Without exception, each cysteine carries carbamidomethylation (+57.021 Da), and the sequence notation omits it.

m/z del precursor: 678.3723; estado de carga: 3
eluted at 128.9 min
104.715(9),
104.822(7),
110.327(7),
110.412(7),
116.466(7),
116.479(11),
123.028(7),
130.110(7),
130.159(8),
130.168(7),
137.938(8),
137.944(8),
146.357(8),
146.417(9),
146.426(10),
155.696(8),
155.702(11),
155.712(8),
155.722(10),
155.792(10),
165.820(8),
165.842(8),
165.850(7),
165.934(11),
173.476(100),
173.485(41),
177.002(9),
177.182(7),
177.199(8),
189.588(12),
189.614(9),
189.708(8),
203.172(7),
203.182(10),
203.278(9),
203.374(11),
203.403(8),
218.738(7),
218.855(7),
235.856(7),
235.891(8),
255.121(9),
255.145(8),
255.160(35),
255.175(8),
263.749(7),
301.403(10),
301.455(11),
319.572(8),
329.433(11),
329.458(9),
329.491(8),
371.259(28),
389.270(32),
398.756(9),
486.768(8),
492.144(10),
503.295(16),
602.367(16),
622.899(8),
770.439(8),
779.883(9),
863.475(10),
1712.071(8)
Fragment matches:
  503.30 y5
  602.37 y6
  863.48 y8
  770.44 b7
Peptide: QTGKLELIASENFVSAAVR - low
Precursor neutral mass: 2032.095 Da

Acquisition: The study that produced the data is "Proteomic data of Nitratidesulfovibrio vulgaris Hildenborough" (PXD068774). This sample is of Nitratidesulfovibrio vulgaris str. Hildenborough origin. Sample details: strain: Hildenborough DSM 644; material: whole cell pellet; treatment: no sulfamethoxazole; dose: 0 µM; medium: hydrogen, acetate, sulfate; time: day 31, late stationary phase; extract: tryptic digest of crude extract. The digestion used trypsin. Instrument: Orbitrap Fusion; fragmentation: HCD.